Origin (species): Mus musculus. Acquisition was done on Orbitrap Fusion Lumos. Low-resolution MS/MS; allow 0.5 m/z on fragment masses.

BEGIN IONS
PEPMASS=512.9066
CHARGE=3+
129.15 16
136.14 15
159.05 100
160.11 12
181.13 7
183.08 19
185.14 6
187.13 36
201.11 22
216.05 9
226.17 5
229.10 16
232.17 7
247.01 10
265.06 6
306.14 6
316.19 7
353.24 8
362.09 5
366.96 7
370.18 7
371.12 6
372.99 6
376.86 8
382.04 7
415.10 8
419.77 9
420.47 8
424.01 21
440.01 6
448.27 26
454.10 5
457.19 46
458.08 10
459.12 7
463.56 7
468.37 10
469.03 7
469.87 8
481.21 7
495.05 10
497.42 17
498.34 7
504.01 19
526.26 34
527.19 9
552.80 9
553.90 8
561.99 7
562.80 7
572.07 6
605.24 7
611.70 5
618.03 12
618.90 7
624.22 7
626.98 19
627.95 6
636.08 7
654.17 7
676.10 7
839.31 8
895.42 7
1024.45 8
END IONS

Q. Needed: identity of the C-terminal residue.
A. R, that is, arginine.

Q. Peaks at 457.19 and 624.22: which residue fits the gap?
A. Gap 167.03: serine (S) with phosphorylation, residue mass 167.00.

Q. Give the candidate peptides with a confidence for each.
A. {"SVEVEGPSKS(ph)PQGR": 0.98}

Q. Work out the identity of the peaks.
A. 159.05 a2, 457.19 y4, 187.13 b2, 526.26 y5-H3PO4 or b5-H2O, 448.27 y9-H3PO4++ or b9-H2O++, 626.98 y12-H3PO4++, 497.42 y9++, 229.10 y4++, 458.08 y4 iso1, 552.80 y10-H2O++, 419.77 y8-H3PO4++, 1024.45 y10-H3PO4, 420.47 y7++, 376.86 y6++, 839.31 y7, 415.10 b4, 561.99 y10++, 232.17 y2, 316.19 b3, 624.22 y5

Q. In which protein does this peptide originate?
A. ORC ubiquitin ligase 1 (Obi1, Q8K2Y0), residues 557 to 570.